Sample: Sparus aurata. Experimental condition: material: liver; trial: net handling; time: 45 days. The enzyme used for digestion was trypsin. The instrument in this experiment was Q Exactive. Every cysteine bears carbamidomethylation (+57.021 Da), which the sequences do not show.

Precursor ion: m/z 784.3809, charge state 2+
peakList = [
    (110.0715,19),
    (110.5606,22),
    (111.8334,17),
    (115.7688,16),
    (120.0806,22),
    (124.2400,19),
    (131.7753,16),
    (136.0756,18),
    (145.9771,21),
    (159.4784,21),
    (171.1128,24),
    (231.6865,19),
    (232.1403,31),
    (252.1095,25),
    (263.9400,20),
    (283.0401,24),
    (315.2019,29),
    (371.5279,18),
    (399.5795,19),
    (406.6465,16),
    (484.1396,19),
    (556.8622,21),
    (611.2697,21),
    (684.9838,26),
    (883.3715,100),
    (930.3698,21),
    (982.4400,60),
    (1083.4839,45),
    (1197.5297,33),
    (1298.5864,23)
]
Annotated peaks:
- 232.1403: y2 +GR
- 883.3715: y7
- 982.4400: y8 +V
- 1083.4839: y9 +T
- 1197.5297: y10 +N
- 1298.5864: y11 +T
- 171.1128: b2 +LG
- 136.0756: Imm-Y
Match: LGVTNTVVCNYDGR
Probability correct: 99%
Could also be: none
Monoisotopic mass: 1566.7460 Da; Mass error: +0.8 ppm; Taxon: Sparus aurata; Observed mass: 1566.747 Da